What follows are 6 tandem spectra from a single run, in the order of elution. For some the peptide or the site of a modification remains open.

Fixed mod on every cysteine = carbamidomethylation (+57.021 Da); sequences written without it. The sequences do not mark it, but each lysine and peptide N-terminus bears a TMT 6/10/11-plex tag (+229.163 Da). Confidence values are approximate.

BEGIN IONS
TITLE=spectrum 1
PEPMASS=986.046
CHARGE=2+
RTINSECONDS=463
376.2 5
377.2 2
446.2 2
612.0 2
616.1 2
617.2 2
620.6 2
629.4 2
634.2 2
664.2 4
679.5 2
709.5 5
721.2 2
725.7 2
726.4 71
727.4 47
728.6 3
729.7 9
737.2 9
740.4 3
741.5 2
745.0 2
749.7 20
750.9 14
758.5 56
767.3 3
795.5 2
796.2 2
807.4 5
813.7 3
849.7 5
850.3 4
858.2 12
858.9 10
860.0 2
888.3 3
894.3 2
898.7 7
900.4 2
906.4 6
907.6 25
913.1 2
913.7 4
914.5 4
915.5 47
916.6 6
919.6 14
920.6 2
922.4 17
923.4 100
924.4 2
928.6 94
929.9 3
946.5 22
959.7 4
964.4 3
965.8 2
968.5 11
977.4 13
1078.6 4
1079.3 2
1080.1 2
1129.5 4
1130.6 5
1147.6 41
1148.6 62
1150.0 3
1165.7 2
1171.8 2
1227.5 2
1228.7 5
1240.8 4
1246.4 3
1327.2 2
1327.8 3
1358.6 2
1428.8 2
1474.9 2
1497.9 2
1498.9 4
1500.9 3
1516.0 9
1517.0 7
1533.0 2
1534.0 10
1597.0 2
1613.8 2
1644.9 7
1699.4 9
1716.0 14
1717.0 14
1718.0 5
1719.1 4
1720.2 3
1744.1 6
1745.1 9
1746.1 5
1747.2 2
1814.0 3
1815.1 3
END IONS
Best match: ESTSSKS[+79.9663]PPRK
P(correct): 0.90
Matched intensity: 18%; From protein: General transcription factor II-I (GTF2I, P78347); Precursor neutral mass: 1970.077 Da; Residues whose order the peaks leave open: E1-S2, T3-S4, S5-K6, P9-R10
Annotation: [(376.2, "y1"), (377.2, "y1 isotope"), (446.2, "b2"), (620.6, "y7-H3PO4++"), (629.4, "y3"), (634.2, "b4"), (664.2, "y8-H3PO4++"), (709.5, "y4-NH3"), (726.4, "y4"), (749.7, "b10-H3PO4++"), (795.5, "y5-H3PO4"), (977.4, "p-H2O++"), (1078.6, "b6"), (1147.6, "b7-H3PO4"), (1228.7, "b7-NH3"), (1497.9, "b10-H3PO4")]

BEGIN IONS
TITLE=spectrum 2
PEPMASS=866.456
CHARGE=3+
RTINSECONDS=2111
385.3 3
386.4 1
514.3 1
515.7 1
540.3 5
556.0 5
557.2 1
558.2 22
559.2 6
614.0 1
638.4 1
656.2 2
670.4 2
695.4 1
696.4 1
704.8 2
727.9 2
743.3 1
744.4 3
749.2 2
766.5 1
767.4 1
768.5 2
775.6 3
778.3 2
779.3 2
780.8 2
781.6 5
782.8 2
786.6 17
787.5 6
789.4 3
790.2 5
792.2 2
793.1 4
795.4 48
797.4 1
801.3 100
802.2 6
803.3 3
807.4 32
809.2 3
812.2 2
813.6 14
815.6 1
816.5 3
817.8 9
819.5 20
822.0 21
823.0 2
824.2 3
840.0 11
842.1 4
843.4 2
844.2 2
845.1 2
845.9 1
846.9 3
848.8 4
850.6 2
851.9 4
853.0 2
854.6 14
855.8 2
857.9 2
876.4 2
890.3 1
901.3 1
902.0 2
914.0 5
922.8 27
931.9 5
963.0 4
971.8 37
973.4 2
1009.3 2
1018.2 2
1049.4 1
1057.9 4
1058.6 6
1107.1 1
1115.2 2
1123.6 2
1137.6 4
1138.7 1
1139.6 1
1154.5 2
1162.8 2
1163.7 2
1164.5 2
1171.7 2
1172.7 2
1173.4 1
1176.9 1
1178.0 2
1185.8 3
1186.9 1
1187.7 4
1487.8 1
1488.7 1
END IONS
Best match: SGTT[+79.9663]PKPVINSTPGRT[+79.9663]PLR
P(correct): 0.30
Competing matches: S[+79.9663]GTTPKPVINSTPGRT[+79.9663]PLR, 0.25; SGTT[+79.9663]PKPVINS[+79.9663]TPGRTPLR, 0.10; SGTT[+79.9663]PKPVINST[+79.9663]PGRTPLR, 0.05
The site of the modification is ambiguous.
Precursor neutral mass: 2596.346 Da
Annotation, assuming the first: [(385.3, "y3"), (386.4, "y3 isotope"), (558.2, "b4-H3PO4"), (559.2, "b4-H3PO4 isotope"), (744.4, "y13++"), (922.8, "y15-H3PO4++ or y14++"), (971.8, "y15++")]

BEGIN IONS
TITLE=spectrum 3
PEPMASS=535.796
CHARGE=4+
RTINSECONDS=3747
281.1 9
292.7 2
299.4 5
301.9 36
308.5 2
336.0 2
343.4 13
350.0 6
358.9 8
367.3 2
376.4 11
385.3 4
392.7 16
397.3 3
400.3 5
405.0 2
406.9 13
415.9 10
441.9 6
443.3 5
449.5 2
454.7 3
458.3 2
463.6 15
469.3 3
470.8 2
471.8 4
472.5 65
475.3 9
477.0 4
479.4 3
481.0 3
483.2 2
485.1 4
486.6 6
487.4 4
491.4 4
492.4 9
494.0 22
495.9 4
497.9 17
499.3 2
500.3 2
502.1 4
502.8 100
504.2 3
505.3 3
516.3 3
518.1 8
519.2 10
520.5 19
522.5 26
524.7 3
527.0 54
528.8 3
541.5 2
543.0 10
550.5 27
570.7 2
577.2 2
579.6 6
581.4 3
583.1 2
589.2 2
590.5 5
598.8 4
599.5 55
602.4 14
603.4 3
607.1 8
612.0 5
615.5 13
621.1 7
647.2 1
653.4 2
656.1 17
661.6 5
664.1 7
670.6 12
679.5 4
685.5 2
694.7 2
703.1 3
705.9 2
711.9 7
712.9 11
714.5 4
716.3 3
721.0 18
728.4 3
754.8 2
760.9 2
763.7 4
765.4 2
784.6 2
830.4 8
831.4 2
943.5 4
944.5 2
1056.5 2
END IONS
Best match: GISQTNLITTVT[+79.9663]PEK
P(correct): 0.98
Matched intensity: 44%; From protein: Band 4.1-like protein 3 (EPB41L3, Q9Y2J2); Precursor neutral mass: 2139.155 Da; Residues whose order the peaks leave open: G1-I2, S3-Q4, T10-T12
Annotation: [(301.9, "y3++"), (343.4, "y4-H3PO4++"), (376.4, "y1"), (400.3, "b2"), (415.9, "b6++"), (472.5, "b7++"), (492.4, "y6++"), (494.0, "y7-H3PO4++"), (505.3, "y2"), (543.0, "y7++"), (550.5, "y8-H3PO4++"), (599.5, "y8++"), (602.4, "y3"), (603.4, "y3 isotope"), (607.1, "y9-H3PO4++"), (615.5, "b4"), (656.1, "y9++"), (670.6, "b11-H2O++"), (685.5, "y4-H3PO4"), (712.9, "y10++"), (721.0, "b12-H3PO4++"), (763.7, "y11++"), (765.4, "y4-H2O"), (784.6, "y5-H3PO4"), (830.4, "b6"), (831.4, "b6 isotope"), (943.5, "b7"), (944.5, "b7 isotope")]

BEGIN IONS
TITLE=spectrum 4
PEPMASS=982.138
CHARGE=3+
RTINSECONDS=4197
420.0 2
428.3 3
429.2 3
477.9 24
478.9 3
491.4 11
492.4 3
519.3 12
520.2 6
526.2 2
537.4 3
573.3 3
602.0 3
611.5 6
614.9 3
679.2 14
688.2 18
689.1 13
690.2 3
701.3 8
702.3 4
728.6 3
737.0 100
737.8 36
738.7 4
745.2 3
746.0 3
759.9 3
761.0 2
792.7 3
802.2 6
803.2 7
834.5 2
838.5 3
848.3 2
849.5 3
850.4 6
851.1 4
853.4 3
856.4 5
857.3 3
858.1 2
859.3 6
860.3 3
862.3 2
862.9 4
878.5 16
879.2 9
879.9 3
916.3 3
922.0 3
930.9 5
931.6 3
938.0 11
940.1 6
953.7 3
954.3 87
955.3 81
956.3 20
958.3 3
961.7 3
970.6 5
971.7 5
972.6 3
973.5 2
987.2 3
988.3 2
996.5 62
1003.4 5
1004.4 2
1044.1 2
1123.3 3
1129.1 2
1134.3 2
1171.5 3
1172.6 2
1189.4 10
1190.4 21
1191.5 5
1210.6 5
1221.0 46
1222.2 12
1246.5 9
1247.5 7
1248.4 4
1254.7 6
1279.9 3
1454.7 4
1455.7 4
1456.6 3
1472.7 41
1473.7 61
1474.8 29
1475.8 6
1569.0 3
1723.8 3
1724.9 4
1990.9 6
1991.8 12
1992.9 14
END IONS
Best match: ETIQGTGSWGPEPPGPGIPPAYSS[+79.9663]PR
P(correct): 0.75
Competing matches: ETIQGTGSWGPEPPGPGIPPAYS[+79.9663]SPR, 0.25
The site of the modification is ambiguous.
From protein: Sentrin-specific protease 3 (SENP3, Q9H4L4); Precursor neutral mass: 2943.392 Da
Annotation, assuming the first: [(477.9, "y8++"), (526.2, "y4"), (573.3, "b3"), (679.2, "y13-H2O++"), (688.2, "y13++"), (701.3, "b4"), (702.3, "b4 isotope"), (737.0, "y14++"), (856.4, "y8-H3PO4"), (859.3, "b6"), (860.3, "b6 isotope"), (862.3, "b15++"), (878.5, "y17++"), (916.3, "b7"), (954.3, "y8"), (1003.4, "b8"), (1004.4, "b8 isotope"), (1171.5, "b9-H2O"), (1172.6, "b9-H2O isotope"), (1189.4, "b9"), (1246.5, "b10"), (1247.5, "b10 isotope"), (1472.7, "b12 or y14"), (1723.8, "b15"), (1990.9, "b18")]

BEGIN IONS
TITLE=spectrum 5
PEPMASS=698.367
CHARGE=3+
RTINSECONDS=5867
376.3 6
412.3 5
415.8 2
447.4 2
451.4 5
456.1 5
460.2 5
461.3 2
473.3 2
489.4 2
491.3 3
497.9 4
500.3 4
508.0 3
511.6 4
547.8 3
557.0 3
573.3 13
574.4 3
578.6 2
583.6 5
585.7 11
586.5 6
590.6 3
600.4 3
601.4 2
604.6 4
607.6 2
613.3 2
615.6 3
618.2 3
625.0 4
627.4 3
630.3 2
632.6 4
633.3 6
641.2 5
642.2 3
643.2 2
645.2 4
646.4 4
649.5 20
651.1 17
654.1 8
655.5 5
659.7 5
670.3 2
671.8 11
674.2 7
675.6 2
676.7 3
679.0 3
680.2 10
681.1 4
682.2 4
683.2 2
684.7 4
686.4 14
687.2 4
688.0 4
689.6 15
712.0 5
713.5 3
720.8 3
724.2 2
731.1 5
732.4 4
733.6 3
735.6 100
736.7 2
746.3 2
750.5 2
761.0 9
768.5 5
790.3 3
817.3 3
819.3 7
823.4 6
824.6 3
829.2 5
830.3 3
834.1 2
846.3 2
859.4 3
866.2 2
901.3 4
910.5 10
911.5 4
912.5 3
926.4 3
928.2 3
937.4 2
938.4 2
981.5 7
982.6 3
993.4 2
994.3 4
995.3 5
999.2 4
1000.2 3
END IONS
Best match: ET[+79.9663]SSDVALASHILTALR
P(correct): 0.60
Competing matches: ETS[+79.9663]SDVALASHILTALR, 0.35; ETSS[+79.9663]DVALASHILTALR, 0.05
The site of the modification is ambiguous.
From protein: DNA fragmentation factor subunit alpha (DFFA, O00273); Precursor neutral mass: 2092.079 Da
Annotation, assuming the first: [(460.2, "y4"), (573.3, "y5"), (574.4, "y5 isotope"), (686.4, "y6"), (687.2, "y6 isotope"), (761.0, "b12++"), (823.4, "y7"), (824.6, "y7 isotope"), (910.5, "y8"), (911.5, "y8 isotope"), (981.5, "y9"), (982.6, "y9 isotope")]

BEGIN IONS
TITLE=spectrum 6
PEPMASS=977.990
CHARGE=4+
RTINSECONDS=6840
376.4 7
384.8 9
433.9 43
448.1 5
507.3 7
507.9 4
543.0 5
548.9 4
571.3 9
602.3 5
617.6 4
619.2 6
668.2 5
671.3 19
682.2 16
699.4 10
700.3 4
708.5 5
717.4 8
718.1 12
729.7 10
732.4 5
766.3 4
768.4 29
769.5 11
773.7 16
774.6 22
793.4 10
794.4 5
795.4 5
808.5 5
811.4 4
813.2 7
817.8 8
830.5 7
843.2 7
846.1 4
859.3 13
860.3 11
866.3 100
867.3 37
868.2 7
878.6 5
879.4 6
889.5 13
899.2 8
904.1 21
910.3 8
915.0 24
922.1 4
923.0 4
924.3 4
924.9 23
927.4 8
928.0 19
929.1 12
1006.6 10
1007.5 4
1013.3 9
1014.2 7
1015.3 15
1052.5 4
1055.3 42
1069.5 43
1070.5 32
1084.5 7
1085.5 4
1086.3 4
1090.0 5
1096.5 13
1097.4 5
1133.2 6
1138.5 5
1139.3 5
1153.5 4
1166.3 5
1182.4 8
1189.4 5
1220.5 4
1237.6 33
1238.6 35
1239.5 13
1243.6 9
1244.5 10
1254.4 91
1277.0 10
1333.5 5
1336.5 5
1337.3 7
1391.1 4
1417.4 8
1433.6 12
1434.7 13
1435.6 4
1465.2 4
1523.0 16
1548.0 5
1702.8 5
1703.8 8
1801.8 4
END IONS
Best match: ILDPNTGEPAPVLSS[+79.9663]PPPADVSTFLAFPS[+79.9663]PEK
P(correct): 0.75
Competing matches: ILDPNTGEPAPVLS[+79.9663]SPPPADVSTFLAFPS[+79.9663]PEK, 0.15; ILDPNTGEPAPVLSSPPPADVS[+79.9663]TFLAFPS[+79.9663]PEK, 0.05
The site of the modification is ambiguous.
From protein: Ran GTPase-activating protein 1 (RANGAP1, P46060); Precursor neutral mass: 3907.931 Da
Annotation, assuming the first: [(384.8, "y5-H3PO4++"), (433.9, "y5++"), (507.3, "y6++"), (571.3, "b3"), (602.3, "y3"), (671.3, "y4-H3PO4"), (718.1, "y11-H3PO4++"), (768.4, "y5-H3PO4"), (769.5, "y5-H3PO4 isotope"), (866.3, "y5"), (867.3, "y5 isotope"), (1006.6, "y16++"), (1013.3, "y6"), (1014.2, "y6 isotope"), (1052.5, "b8-NH3"), (1055.3, "y17++"), (1069.5, "b8"), (1070.5, "b8 isotope"), (1084.5, "y7"), (1085.5, "y7 isotope"), (1133.2, "y19-H3PO4++"), (1182.4, "y19++"), (1237.6, "b10"), (1238.6, "y20++"), (1336.5, "y22++"), (1433.6, "b12"), (1434.7, "y11-H3PO4"), (1435.6, "y11-H3PO4 isotope")]

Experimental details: Organism(s): Homo sapiens. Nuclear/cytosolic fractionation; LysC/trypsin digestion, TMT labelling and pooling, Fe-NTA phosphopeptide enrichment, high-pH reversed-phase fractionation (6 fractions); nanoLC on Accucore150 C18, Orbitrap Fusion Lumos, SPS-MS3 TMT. Sample conditions: strain: HEK293T; material: cells; extract: phosphopeptide enrichment (Fe-NTA); fraction: 6. Digestion: trypsin. The fragmentation method was CID, and the measurements were made on Orbitrap Fusion Lumos. Expect fragment mass errors of up to 0.5 m/z.